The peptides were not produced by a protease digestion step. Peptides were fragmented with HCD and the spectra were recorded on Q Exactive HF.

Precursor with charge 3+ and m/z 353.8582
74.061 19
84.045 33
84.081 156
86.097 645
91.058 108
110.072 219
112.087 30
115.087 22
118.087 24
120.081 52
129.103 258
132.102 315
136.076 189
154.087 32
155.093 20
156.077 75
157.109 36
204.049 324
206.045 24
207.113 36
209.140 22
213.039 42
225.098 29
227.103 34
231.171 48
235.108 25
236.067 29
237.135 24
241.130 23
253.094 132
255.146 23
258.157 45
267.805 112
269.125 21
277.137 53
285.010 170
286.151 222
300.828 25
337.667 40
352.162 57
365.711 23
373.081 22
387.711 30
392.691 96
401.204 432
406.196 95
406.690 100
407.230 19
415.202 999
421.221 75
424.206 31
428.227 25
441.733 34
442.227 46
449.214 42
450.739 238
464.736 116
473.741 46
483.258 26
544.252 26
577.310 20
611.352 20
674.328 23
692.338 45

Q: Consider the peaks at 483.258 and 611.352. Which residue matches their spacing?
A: That is a gap of 128.094, so it matches lysine (K) (residue mass 128.095).

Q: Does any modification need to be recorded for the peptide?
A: None to report.

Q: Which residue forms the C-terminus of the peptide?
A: L/I = leucine or isoleucine.

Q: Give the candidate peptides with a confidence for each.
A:
* REYKDHVL, probability 0.99

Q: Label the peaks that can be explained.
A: 415.202 [b6^2], 86.097 [imm(L/I)], 132.102 [y1], 286.151 [b2], 110.072 [imm(H)], 136.076 [imm(Y)], 84.081 [imm(K-17)], 253.094 [internal DH], 464.736 [b7^2], 406.690 [b6-17^2], 406.196 [b6-18^2], 421.221 [a3], 352.162 [internal DHV], 231.171 [y2], 692.338 [b5], 258.157 [a2], 449.214 [b3], 337.667 [b5-18^2], 84.045 [imm(E-18)], 112.087 [imm(R-17)], 387.711 [y6^2], 225.098 [internal DH-28], 544.252 [internal YKDH], 483.258 [y4], 237.135 [internal HV], 674.328 [b5-18], 209.140 [internal HV-28], 269.125 [b2-17], 577.310 [b4], 611.352 [y5]